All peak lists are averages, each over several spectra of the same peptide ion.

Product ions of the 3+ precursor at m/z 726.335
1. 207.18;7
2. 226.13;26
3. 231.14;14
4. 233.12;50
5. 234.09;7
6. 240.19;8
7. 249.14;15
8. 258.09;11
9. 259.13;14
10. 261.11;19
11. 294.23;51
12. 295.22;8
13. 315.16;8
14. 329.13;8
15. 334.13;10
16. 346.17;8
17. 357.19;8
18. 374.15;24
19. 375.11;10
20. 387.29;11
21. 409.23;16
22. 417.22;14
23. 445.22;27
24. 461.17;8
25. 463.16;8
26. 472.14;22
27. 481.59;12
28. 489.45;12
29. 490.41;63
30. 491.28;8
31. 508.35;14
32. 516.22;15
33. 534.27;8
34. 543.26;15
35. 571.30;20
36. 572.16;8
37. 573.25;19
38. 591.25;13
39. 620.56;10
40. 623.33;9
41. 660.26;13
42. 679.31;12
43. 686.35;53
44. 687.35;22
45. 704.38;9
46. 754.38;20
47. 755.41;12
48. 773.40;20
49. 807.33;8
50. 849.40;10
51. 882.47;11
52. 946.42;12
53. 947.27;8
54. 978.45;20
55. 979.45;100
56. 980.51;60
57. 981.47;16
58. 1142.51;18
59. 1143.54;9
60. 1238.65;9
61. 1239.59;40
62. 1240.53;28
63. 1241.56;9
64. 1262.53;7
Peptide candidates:
1. EFDAAGISFPYPQMDVN(+0.98)FK | firm, 99%
Modified residues: deamidation on N17
Molecular formula: C101H141N21O31S
Intensity explained: 61%
Bond coverage: 13 of 18
Protein: Small-conductance mechanosensitive channel (mscS, P0C0S1)
Residues: 260-278
Fragment assignments: a2+ = 249.14, b2-H2O+ = 259.13, y2+ = 294.23, b3-H2O+ = 374.15, y3+ = 409.23, b4-H2O+ = 445.22, b4+ = 463.16, y8++ = 490.41, y4+ = 508.35, b5-H2O+ = 516.22, b5+ = 534.27, b6-H2O+ = 573.25, b6+ = 591.25, y10++ = 620.56, y5+ = 623.33, b7-H2O+ = 686.35, b7-H2O+ iso1 = 687.35, b7+ = 704.38, y6+ = 754.38, y6+ iso1 = 755.41, b8-H2O+ = 773.40, y7+ = 882.47, y8+ = 979.45, y8+ iso1 = 980.51, y9+ = 1142.51, y9+ iso1 = 1143.54, y10+ = 1239.59, y10+ iso1 = 1240.53

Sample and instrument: Sample organism: Escherichia coli. Ion dissociation was performed by HCD. Fragment masses are of low resolution, good to about 0.5 m/z.